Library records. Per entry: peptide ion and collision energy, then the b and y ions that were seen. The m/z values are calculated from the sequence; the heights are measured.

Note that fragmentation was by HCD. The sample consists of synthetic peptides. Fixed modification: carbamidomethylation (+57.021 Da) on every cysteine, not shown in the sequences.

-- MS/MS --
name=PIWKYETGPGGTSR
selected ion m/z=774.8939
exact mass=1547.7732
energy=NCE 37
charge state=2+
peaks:
	1024.4694 : 1000 (y10)
	861.4061 : 410 (y9)
	732.3635 : 340 (y8)
	1152.5643 : 330 (y11)
	211.1441 : 310 (b2)
	631.3158 : 240 (y7)
	1338.6437 : 210 (y12)
	175.1190 : 130 (y1)
	574.2944 : 110 (y6)
	576.7858 : 110 (y11^2)
	397.2234 : 80 (b3)
	525.3184 : 50 (b4)
	669.8255 : 50 (y12^2)
	975.4935 : 50 (b8)
	262.1510 : 30 (y2)
	688.3817 : 30 (b5)
	817.4243 : 20 (b6)
	918.4720 : 20 (b7)

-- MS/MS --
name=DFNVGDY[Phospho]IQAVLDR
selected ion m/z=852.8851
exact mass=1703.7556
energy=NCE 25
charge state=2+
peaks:
	1229.5562 : 1000 (y10)
	377.1456 : 410 (b3)
	403.2299 : 270 (y3)
	476.2140 : 140 (b4)
	701.3940 : 140 (y6)
	1328.6246 : 130 (y11)
	263.1026 : 120 (b2)
	573.3355 : 120 (y5)
	664.8159 : 120 (y11^2)
	1172.5348 : 120 (y9)
	502.2984 : 110 (y4)
	721.8374 : 110 (y12^2)
	1057.5078 : 100 (y8)
	814.4781 : 90 (y7)
	290.1459 : 70 (y2)
	175.1190 : 50 (y1)
	615.2817 : 30 (y10^2)
	891.2921 : 30 (b7)
	1203.4718 : 30 (b10)
	1302.5402 : 30 (b11)
	533.2354 : 20 (b5)
	1004.3761 : 20 (b8)
	1132.4347 : 20 (b9)
	1442.6675 : 20 (y12)
	648.2624 : 10 (b6)

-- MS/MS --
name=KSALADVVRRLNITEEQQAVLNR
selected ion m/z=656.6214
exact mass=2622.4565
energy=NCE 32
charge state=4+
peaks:
	832.4611 : 1000 (y22^3)
	572.3515 : 460 (y5)
	501.3144 : 410 (y4)
	402.2459 : 320 (y3)
	803.4504 : 290 (y21^3)
	680.0554 : 230 (y17^3)
	898.5049 : 230 (b16^2)
	175.1190 : 200 (y1)
	642.0252 : 200 (b17^3)
	700.4100 : 200 (y6)
	962.5342 : 200 (b17^2)
	684.7114 : 140 (b18^3)
	599.3390 : 90 (b16^3)
	289.1619 : 80 (y2)
	685.3879 : 70 (b7)
	586.3195 : 60 (b6)
	742.0767 : 60 (y19^3)
	779.7714 : 60 (y20^3)
	828.4686 : 50 (y7)
	1026.5635 : 50 (b18^2)
	708.3904 : 40 (b19^3)
	833.9836 : 40 (b15^2)
	216.1343 : 30 (b2)
	957.5112 : 30 (y8)
	1062.0820 : 30 (b19^2)
	287.1714 : 20 (b3)
	718.3977 : 20 (y18^3)
	251.1608 : 10 (y4^2)